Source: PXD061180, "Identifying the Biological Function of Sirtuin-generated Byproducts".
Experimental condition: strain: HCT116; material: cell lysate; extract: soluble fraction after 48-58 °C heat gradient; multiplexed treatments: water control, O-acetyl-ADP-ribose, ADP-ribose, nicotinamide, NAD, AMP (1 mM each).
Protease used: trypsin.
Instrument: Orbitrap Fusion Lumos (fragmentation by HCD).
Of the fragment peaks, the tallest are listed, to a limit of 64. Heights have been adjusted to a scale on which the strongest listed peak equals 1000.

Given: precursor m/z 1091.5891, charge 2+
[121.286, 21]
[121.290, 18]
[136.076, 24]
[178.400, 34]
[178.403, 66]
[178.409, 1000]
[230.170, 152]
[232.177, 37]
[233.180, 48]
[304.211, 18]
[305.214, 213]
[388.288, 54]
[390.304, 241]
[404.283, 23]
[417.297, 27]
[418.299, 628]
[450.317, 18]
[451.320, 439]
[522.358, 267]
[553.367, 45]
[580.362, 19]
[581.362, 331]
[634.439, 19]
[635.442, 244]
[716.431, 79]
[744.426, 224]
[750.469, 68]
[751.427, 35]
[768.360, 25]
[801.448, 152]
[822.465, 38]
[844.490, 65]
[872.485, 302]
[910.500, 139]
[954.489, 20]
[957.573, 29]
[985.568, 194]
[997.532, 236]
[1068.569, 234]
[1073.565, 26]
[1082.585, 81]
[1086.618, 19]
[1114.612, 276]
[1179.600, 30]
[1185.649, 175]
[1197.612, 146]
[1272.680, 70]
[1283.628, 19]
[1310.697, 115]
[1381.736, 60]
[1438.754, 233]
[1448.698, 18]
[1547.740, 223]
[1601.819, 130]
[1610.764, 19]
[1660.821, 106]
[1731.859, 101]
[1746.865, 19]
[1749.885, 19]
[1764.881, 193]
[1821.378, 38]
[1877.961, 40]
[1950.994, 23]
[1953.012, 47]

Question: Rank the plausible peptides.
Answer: [TMTpro]-IYYGALEASC[Carbamidomethyl]DLAK[TMTpro] (0.99)

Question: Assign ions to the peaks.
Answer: 418.299 = b(1), 451.320 = y(1), 581.362 = b(2), 872.485 = b(5), 1114.612 = b(7), 522.358 = y(2), 635.442 = y(3), 390.304 = a(1), 997.532 = y(6), 1068.569 = y(7), 1438.754 = y(11), 744.426 = b(3), 1547.740 = b(11), 305.214 = whole tag, 985.568 = b(6), 1764.881 = y(13), 1185.649 = b(8), 801.448 = b(4), 1197.612 = y(8), 910.500 = y(5), 1601.819 = y(12), 1310.697 = y(9), 1660.821 = b(12), 1731.859 = b(13), 1082.585 = precursor-H2O^2, 716.431 = a(3), 1272.680 = b(9), 750.469 = y(4), 844.490 = a(5), 1381.736 = y(10), 553.367 = a(2), 1179.600 = y(8)-H2O, 957.573 = a(6), 136.076 = imm. Y, 1746.865 = y(13)-H2O, 1086.618 = a(7)

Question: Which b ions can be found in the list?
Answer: b1, b2, b3, b4, b5, b6, b7, b8, b9, b11, b12 and b13.

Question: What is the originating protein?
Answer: Ribonucleoside-diphosphate reductase large subunit (RRM1, P23921), residues 535 to 548.

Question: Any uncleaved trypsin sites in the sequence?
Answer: No missed sites.